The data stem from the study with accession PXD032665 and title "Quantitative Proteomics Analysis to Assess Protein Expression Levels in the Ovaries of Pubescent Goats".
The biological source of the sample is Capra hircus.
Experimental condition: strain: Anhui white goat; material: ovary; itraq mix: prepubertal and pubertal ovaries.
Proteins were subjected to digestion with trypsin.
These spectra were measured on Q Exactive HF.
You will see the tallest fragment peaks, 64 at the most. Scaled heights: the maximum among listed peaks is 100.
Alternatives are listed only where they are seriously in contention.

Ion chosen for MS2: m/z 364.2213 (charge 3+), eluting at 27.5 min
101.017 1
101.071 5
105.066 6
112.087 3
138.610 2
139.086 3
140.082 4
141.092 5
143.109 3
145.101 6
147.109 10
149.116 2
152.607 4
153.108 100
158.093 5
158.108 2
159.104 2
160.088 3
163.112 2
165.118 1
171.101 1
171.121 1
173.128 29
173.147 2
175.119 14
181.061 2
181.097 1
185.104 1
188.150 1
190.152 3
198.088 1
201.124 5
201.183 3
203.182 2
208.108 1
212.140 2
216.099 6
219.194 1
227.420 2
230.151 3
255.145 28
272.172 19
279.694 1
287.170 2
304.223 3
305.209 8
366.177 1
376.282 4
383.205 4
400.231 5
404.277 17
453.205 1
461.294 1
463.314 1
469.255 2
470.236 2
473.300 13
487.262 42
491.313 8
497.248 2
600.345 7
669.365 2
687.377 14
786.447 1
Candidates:
1. [iTRAQ8plex]-VSLSQPR 99%
Modified residues: an iTRAQ 8-plex tag on the N-terminus
Precursor error: -2.6 ppm
Explained intensity: 54%
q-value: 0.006
Source protein: Latent-transforming growth factor beta-binding protein 4 (LTBP4, A0A452F3W0)
Position in protein: 467-473
Taxon: Capra hircus
Measured neutral mass: 1089.642 Da
Order taken from the database: none
Fragment matches: 101.071 [immonium Q] | 112.087 [immonium R-NH3] | 158.093 [y1-NH3] | 173.128 [internal SL-CO] | 175.119 [y1] | 198.088 [internal SQ-H2O] | 201.124 [internal SL] | 216.099 [internal SQ] | 255.145 [y2-NH3] | 272.172 [y2] | 376.282 [a1] | 383.205 [y3-NH3] | 400.231 [y3] | 404.277 [b1] | 463.314 [a2] | 469.255 [y4-H2O] | 470.236 [y4-NH3] | 473.300 [b2-H2O] | 487.262 [y4] | 491.313 [b2] | 600.345 [y5] | 669.365 [y6-H2O] | 687.377 [y6]